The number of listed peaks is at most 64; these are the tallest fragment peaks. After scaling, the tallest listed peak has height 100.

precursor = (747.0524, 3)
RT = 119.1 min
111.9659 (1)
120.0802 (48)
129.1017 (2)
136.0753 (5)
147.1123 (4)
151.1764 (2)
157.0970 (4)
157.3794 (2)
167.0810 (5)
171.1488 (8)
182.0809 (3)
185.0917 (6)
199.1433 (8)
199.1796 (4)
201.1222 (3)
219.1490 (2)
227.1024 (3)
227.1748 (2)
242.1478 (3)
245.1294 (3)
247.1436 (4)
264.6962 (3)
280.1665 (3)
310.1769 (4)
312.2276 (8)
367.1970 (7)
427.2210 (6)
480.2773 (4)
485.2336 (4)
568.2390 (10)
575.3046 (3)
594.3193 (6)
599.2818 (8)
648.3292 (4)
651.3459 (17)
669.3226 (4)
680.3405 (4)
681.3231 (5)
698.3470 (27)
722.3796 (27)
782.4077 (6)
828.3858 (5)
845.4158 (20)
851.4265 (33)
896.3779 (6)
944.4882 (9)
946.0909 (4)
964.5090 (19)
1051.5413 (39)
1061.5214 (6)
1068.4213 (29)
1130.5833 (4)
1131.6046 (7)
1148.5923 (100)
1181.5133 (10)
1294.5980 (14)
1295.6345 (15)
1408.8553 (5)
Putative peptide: LQGDANVFVFPSLEAGNIGYK, probability 0.90; else IQGDANVFVFPSLEAGNIGYK, probability 0.05
The sequence fits with Ile and with Leu.
Elemental formula: C103H155N25O31
Error: +1.5 ppm
Bonds covered: 17 of 20
Organism: Staphylococcus aureus
Observed mass: 2238.135 Da
Peaks accounted for (best match): immonium F (120.0802) | y1-H2O+ (129.1017) | immonium Y (136.0753) | y1+ (147.1123) | int. PS-CO (157.0970) | int. PS-H2O (167.0810) | int. PS (185.0917) | int. SL (201.1222) | int. VF-CO (219.1490) | b2+ (242.1478) | int. FP (245.1294) | int. VF (247.1436) | y2+ (310.1769) | y3+ (367.1970) | int. PSLE (427.2210) | y4+ (480.2773) | b5+ (485.2336) | y5+ (594.3193) | b6+ (599.2818) | y12++ (648.3292) | y6+ (651.3459) | b7-H2O+ (680.3405) | b7-NH3+ (681.3231) | b7+ (698.3470) | y7+ (722.3796) | b8-NH3+ (828.3858) | b8+ (845.4158) | y8+ (851.4265) | b9+ (944.4882) | y9+ (964.5090) | y10+ (1051.5413) | y11-H2O+ (1130.5833) | y11+ (1148.5923)

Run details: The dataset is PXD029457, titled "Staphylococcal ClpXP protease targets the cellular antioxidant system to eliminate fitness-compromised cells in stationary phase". Sample origin: Staphylococcus aureus. Digested with trypsin. Spectra were acquired on Orbitrap Fusion Lumos.